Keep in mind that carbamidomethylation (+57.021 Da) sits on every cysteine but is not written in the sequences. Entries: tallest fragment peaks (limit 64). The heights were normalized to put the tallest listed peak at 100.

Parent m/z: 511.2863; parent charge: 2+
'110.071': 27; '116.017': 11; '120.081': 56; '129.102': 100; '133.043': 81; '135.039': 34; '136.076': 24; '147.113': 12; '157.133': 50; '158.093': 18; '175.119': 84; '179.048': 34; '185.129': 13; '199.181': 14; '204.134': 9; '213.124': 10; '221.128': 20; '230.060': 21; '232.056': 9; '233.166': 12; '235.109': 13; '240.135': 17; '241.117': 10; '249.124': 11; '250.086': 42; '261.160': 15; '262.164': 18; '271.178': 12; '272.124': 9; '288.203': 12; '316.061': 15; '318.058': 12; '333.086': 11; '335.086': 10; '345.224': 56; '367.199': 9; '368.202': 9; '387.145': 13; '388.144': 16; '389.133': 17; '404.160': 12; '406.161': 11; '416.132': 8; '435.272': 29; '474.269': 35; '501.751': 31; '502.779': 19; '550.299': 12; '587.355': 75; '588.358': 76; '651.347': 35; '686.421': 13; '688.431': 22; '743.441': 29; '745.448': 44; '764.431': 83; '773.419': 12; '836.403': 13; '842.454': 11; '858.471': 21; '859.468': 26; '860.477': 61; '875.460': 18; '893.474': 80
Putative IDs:
1. KELTDFLR | 99%
Chemical formula: C46H76N12O14 | Calculated monoisotopic mass: 1020.5604 Da | Error: -2.3 ppm | Share of listed intensity explained: 28% | Cleavages seen: 7 of 7 | Species: Homo sapiens | Observed mass: 1020.558 Da
Peak labels:
mz,ion
175.119,y1+ +R
288.203,y2+ +L
435.272,y3+ +F
550.299,y4+ +D
651.347,y5+ +T
764.431,y6+ +L
893.474,y7+ +E
158.093,y1-NH3+
271.178,y2-NH3+
875.460,y7-H2O+
240.135,b2-H2O+
241.117,b2-NH3+
502.779,precursor-NH3++
120.081,immonium F

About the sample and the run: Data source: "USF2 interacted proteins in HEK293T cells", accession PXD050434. The analysed material came from Homo sapiens. The sample: strain: HEK293T; material: cells; genotype: overexpression of GFP-USF2; treatment: GFP-Trap pull-down (bait GFP-USF2); extract: GFP-Trap eluate. Enzyme: trypsin. The spectra come from Orbitrap Exploris 240, and fragmentation was by HCD.